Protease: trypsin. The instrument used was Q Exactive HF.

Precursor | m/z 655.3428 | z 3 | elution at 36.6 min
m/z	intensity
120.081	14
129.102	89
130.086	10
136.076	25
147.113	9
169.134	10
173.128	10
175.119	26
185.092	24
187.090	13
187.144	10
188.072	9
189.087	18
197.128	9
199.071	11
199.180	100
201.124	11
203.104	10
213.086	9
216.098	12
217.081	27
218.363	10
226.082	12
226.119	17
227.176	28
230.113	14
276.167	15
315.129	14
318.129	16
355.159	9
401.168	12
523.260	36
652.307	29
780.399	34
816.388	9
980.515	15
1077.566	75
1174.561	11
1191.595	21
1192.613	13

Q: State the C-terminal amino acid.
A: R, that is, arginine.

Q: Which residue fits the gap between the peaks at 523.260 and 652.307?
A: Spacing 129.047 -> glutamate (E), residue mass 129.043.

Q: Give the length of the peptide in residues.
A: The peptide has 17 residues.

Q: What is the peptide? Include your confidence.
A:
- ILSETTQNPSIKEGQYR: 99%

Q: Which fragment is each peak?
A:
136.076 immonium Y
173.128 internal LS-CO
175.119 y1+
185.092 internal PS
189.087 internal SE-CO
199.071 internal SE-H2O
199.180 a2+
201.124 internal LS
203.104 internal TT
217.081 internal SE
227.176 b2+
230.113 internal TQ
315.129 internal EGQ
318.129 internal SET
523.260 y4+
652.307 y5+
780.399 y6+
980.515 y8+
1077.566 y9+
1191.595 y10+

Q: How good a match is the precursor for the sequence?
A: With a calculated m/z of 655.3410, the error comes to +2.8 ppm.

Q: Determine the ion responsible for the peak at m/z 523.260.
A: That's y4+ at m/z 523.260, in other words the last 4 residues (GQYR), charge 1+.